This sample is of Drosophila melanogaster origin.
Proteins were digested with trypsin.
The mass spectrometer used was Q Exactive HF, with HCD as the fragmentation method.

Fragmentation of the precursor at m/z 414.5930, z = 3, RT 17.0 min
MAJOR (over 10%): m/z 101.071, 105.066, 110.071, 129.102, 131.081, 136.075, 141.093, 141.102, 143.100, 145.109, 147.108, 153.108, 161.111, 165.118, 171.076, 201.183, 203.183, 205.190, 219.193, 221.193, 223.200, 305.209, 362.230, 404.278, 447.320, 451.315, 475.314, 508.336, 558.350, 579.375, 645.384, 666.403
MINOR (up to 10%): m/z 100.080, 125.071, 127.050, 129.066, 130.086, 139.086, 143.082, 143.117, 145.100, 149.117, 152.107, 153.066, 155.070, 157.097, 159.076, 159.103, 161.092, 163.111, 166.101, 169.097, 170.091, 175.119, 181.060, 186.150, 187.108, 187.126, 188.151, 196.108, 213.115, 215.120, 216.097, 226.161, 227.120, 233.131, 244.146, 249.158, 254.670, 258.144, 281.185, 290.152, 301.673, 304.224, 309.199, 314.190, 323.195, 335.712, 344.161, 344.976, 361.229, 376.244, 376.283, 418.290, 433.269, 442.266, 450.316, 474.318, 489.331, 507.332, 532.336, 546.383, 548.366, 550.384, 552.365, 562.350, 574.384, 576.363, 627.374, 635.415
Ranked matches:
1. [+304.2054]-GLTSAGK[+304.2054]: probable
2. [+304.2054]-GITSAGK[+304.2054]: unlikely
Modifications: an iTRAQ 8-plex tag on the N-terminus and an iTRAQ 8-plex tag on K7
Chemical formula: C40[13C]14H96N14[15N]2O16
Matched intensity: 35%
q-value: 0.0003
Protein: Large ribosomal subunit protein eL15 (RpL15, O17445)
Location: 163-169
Species: Drosophila melanogaster
Peak identities (top candidate):
b1 362.230
b2 475.314
y2 508.336
y1 451.315
cleaved tag 305.209
a2 447.320
b4-H2O 645.384
b3-H2O 558.350
y4 666.403
y3 579.375
y3-NH3 562.350
internal-SAG 216.097
b3 576.363
y1^2 226.161
a3 548.366
y2^2 254.670